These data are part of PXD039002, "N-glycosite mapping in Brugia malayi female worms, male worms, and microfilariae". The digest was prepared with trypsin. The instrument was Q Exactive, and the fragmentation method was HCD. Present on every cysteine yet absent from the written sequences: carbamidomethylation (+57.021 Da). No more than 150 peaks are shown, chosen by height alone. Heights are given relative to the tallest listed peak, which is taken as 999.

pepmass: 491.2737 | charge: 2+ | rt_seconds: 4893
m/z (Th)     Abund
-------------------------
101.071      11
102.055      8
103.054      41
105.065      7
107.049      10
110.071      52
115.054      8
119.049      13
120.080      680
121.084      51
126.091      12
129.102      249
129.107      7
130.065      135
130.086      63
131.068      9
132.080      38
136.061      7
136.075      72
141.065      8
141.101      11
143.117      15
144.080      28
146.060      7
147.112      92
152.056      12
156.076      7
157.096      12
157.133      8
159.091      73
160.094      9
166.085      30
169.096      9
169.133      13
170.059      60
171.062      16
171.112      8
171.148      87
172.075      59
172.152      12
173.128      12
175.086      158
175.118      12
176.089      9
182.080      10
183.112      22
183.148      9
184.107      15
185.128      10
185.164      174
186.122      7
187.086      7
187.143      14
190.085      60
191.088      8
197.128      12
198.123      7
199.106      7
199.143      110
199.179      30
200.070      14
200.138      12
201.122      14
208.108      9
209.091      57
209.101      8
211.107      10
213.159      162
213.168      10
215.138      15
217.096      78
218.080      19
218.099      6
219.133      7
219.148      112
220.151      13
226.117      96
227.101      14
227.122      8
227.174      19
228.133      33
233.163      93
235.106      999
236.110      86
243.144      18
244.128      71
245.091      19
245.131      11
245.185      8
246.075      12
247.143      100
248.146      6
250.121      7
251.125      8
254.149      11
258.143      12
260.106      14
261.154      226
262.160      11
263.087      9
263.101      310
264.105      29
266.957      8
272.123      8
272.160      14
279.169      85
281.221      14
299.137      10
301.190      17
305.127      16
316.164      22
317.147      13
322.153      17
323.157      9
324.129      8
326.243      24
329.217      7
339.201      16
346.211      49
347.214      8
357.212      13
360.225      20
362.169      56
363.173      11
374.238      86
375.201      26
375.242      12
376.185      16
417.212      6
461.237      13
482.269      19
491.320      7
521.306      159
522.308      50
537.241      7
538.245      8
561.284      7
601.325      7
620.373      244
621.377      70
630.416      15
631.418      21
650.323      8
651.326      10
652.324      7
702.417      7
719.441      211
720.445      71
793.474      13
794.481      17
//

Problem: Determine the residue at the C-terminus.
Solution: Lysine, i.e. K.

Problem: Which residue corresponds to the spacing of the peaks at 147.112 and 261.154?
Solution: The peaks are 114.042 apart, matching asparagine (N) with residue mass 114.043.

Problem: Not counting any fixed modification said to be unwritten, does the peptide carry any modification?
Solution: Modifications to report: none.

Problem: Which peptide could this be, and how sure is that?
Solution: DFVVFLNK (0.99)

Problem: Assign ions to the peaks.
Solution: 147.112 is y1; 261.154 is y2; 374.238 is y3; 521.306 is y4; 620.373 is y5; 719.441 is y6; 360.225 is y6^2; 263.101 is b2; 362.169 is b3; 461.237 is b4; 129.102 is y1-18; 130.086 is y1-17; 243.144 is y2-18; 244.128 is y2-17; 357.212 is y3-17; 702.417 is y6-17; 245.091 is b2-18; 235.106 is a2; 482.269 is parent-18^2; 171.148 is internal VV-28; 199.143 is internal VV; 200.138 is internal LN-28; 219.148 is internal FV-28; 228.133 is internal LN; 247.143 is internal FV; 346.211 is internal FVV; 375.201 is internal FLN; 120.080 is immonium F; 121.084 is immonium F M+1; 172.152 is internal VV-28 M+1; 220.151 is internal FV-28 M+1; 236.110 is a2 M+1; 245.131 is y2-17 M+1; 248.146 is internal FV M+1; 262.160 is y2 M+1; 264.105 is b2 M+1; 347.214 is internal FVV M+1; 363.173 is b3 M+1; 375.242 is y3 M+1; 522.308 is y4 M+1; 621.377 is y5 M+1; 720.445 is y6 M+1

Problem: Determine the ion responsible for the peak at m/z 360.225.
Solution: For m/z 360.225, the assignment is y6^2: the last 6 residues (VVFLNK), charge 2+.

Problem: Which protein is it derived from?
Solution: Aspartyl aminopeptidase (bma-dnpp-1, A0A0J9XTG1), residues 19 to 26.